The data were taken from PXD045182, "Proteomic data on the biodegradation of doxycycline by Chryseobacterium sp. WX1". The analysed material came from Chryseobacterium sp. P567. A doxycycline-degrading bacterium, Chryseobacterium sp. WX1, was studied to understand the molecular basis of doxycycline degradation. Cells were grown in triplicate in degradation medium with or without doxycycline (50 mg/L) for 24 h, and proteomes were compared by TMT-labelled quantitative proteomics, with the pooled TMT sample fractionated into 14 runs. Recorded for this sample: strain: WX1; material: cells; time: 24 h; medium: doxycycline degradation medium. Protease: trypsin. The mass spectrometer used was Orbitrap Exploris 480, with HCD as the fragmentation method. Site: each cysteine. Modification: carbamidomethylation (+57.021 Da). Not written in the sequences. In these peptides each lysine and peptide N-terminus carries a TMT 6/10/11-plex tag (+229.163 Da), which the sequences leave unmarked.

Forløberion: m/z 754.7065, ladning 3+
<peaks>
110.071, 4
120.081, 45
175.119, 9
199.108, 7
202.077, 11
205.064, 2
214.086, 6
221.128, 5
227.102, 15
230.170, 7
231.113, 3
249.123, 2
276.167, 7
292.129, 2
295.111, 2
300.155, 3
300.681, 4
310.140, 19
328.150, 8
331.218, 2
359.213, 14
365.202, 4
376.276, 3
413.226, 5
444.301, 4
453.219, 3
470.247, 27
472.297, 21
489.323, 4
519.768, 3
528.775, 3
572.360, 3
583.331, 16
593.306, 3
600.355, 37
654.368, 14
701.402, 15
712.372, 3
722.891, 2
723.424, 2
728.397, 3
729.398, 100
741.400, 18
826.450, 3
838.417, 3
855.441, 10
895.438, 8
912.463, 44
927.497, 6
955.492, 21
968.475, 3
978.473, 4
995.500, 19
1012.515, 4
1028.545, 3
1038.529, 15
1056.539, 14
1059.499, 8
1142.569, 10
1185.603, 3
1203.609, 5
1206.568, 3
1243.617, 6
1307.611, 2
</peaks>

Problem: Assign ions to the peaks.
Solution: y1 +R at 175.119, y2 +T at 276.167, y3 +H at 413.226, y4 +G at 470.247, y5 +I at 583.331, y6 +A at 654.368, y7 +S at 741.400, y8 +N at 855.441, y9 +G at 912.463, y10 +M[+15.9949] at 1059.499, y11 +F at 1206.568, y12 +T at 1307.611, b1 +E at 359.213, b2 +I at 472.297, b3 +Q at 600.355, b4 +E at 729.398, b5 +P at 826.450, b6 +E at 955.492, b7 +T at 1056.539, b8 +F at 1203.609, y4-NH3 at 453.219, y8-NH3 at 838.417, y9-NH3 at 895.438, y10-CH4SO at 995.500, y11-CH4SO at 1142.569, y12-CH4SO at 1243.617, b4-NH3 at 712.372, b7-H2O at 1038.529, b8-H2O at 1185.603, a1 at 331.218, a2 at 444.301, a3 at 572.360, a4 at 701.402, a6 at 927.497, a7 at 1028.545, internal EP-CO at 199.108, internal M[+15.9949]G at 205.064, internal TF-CO at 221.128, internal EP at 227.102, internal TF-H2O at 231.113, internal TF at 249.123, internal FM[+15.9949] at 295.111, internal PET-H2O at 310.140, internal PET at 328.150, immonium H at 110.071, immonium F at 120.081, intact tag at 230.170

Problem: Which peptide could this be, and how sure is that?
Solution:
* EIQEPETFM[+15.9949]GNSAIGHTR | 0.99